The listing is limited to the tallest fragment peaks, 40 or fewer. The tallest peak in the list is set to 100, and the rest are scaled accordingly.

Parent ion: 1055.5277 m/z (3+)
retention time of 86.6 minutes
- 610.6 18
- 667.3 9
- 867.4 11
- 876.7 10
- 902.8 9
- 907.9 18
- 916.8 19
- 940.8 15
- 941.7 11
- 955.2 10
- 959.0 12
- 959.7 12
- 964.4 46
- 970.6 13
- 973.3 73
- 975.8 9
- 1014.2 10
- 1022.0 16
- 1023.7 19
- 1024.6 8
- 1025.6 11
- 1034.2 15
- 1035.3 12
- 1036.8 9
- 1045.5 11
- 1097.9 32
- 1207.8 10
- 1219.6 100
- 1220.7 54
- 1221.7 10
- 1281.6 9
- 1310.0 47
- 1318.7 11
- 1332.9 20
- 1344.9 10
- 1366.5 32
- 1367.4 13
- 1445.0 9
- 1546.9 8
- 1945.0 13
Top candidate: FDGILGM(+15.99)GYPHISVN(+0.98)N(+0.98)VLPVFDNLMQQK
Reliability: 0.40
Competing matches: FDGILGM(+15.99)GYPHISVNN(+0.98)VLPVFDNLMQQK isolated at M+1 (confidence 0.25); FDGILGM(+15.99)GYPHISVN(+0.98)NVLPVFDNLMQQK isolated at M+1 (confidence 0.10)
The extra dalton could be deamidation or an isotope peak.
Marked peaks, taking the likeliest candidate:
  1219.6 y10
  1220.7 y10 isotope
  1310.0 y23^2
  1097.9 y19^2
  1366.5 y24^2
  1332.9 y11
  1023.7 y8
  610.6 y10^2
  1022.0 b19^2
  970.6 b9
  867.4 b16^2
  876.7 y7
  1281.6 y22^2
  667.3 y11^2
  1024.6 y8 isotope
  1546.9 y13

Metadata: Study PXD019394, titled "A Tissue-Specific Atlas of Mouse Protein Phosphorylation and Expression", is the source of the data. Sampled organism(s): Mus musculus. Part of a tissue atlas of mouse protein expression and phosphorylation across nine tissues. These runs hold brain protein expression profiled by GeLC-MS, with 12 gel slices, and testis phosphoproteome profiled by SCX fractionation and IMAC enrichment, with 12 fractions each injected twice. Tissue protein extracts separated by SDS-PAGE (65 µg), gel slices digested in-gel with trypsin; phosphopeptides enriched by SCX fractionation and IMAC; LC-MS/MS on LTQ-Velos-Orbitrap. Sample details: run type: fraction series; material: brain; extract: whole proteome, in-gel tryptic digest; fraction: 10. The protein sample was treated with trypsin for digestion. Ion dissociation was performed by CID. Fragment tolerance: 0.5 m/z.